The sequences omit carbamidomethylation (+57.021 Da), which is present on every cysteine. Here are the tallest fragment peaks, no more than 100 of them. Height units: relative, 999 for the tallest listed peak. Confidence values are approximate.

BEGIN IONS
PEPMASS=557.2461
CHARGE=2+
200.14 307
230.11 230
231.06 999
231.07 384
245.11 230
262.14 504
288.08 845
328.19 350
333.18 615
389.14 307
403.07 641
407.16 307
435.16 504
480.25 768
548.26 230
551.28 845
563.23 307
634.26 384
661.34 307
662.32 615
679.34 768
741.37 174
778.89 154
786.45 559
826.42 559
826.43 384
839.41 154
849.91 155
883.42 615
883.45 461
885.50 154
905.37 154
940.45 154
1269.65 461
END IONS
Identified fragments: no assignments
Putative peptide: unidentified

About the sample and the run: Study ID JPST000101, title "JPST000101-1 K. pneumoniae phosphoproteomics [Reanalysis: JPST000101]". In terms of species, the sample is from Klebsiella pneumoniae. Sample conditions: extract: phosphopeptide enrichment. The proteins underwent trypsin digestion. Measured on TripleTOF 5600.